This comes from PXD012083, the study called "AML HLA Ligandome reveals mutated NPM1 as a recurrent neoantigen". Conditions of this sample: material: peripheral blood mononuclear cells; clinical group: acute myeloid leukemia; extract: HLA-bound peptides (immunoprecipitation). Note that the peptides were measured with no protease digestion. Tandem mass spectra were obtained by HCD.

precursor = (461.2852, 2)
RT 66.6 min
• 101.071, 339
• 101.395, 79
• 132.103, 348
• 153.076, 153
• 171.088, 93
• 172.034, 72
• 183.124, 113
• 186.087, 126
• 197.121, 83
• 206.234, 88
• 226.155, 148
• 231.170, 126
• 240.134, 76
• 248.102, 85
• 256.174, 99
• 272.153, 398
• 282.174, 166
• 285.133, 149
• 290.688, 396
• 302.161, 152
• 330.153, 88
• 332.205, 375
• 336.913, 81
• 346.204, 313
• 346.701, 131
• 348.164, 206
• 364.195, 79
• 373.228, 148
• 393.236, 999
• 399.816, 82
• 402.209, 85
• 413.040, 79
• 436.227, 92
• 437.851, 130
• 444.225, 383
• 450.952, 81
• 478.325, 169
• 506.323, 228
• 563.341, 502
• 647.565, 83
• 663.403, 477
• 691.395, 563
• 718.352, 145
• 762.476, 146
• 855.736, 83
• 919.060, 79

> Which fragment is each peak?
y1 132.103, y2 231.170, b2 256.174, b3 393.236, b4 506.323, b5 563.341, b5(2+) 282.174, b6 691.395, b6(2+) 346.204, a4 478.325, a6 663.403, internal HIGQ 436.227, imm. Q 101.071

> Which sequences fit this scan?
RVHIGQVI (confident)

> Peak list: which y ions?
y1 and y2.

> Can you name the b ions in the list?
b2, b3, b4, b5 and b6.